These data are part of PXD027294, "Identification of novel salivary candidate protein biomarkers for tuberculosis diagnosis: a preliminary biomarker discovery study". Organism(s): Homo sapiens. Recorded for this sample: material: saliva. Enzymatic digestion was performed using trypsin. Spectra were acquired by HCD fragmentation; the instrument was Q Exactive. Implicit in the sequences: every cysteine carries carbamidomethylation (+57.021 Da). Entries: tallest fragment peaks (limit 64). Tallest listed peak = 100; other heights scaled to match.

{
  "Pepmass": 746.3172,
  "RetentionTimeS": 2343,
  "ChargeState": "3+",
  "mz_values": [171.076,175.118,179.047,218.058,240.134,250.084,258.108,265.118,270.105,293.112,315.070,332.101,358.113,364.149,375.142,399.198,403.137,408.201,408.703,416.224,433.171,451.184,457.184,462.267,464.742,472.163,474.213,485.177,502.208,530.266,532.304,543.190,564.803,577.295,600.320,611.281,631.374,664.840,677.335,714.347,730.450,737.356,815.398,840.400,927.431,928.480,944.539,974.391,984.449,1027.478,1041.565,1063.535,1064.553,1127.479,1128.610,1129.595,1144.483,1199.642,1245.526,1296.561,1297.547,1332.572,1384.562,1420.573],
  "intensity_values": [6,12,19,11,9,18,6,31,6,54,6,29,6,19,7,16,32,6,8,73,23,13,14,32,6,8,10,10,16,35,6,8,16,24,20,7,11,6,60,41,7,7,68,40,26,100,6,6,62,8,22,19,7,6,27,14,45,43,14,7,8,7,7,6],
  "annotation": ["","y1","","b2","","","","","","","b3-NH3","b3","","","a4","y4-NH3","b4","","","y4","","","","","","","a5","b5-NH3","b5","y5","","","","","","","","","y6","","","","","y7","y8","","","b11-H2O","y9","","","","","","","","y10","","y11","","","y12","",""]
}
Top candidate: CGNAVSAGTSSTCGSYFNPGSR (near certain, 99%)
Mods: only the fixed ones
Molecular formula: C89H137N29O35S2
Calculated mass: 2235.9273 Da
Explained intensity: 40%
Backbone bonds with an ion: 14 of 21
Measured neutral mass: 2235.930 Da